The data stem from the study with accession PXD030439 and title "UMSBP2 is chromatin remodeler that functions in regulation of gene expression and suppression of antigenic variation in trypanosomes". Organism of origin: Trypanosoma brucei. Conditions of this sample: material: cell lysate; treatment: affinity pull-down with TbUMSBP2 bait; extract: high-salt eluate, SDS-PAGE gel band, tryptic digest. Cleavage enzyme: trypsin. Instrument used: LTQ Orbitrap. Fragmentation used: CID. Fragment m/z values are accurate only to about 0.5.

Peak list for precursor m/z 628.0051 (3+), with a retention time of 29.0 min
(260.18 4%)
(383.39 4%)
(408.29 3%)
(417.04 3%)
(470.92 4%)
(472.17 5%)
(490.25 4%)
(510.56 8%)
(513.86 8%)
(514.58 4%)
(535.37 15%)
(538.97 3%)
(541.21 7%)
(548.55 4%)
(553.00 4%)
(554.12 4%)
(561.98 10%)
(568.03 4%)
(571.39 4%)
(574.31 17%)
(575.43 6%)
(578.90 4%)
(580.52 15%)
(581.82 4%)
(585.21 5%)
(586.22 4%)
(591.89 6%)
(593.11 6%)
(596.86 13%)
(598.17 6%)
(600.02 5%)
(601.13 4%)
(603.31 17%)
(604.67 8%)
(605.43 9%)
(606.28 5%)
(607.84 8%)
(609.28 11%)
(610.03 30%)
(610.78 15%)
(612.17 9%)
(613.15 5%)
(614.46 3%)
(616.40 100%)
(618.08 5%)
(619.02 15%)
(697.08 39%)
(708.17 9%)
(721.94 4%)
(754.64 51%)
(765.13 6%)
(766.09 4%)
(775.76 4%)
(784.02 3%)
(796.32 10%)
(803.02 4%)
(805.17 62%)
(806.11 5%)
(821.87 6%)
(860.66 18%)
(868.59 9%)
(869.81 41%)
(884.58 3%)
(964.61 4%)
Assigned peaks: 805.17 -> y15++, 754.64 -> y14++, 869.81 -> y16++, 697.08 -> y13++, 860.66 -> y16-H2O++, 603.31 -> b6+, 535.37 -> y10++, 609.28 -> y17+++, 868.59 -> b17++, 591.89 -> y11++, 585.21 -> b6-H2O+, 472.17 -> b5-H2O+, 260.18 -> y2+, 490.25 -> b5+, 884.58 -> y8+
Proposed peptides:
1. GSETDLPIGKDGTTLHLK [99%]
Modifications: none | Elemental formula: C81H136N22O29 | Calculated mass: 1880.9844 Da | Matched intensity: 40% | Cleavages seen: 11 of 17 | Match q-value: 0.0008 | From protein: Nucleoside phosphorylase, putative (Tb08.29H22.830, Q57VZ2) | Observed mass: 1880.993 Da | Order not shown by the fragments: G9-K10, D11-H16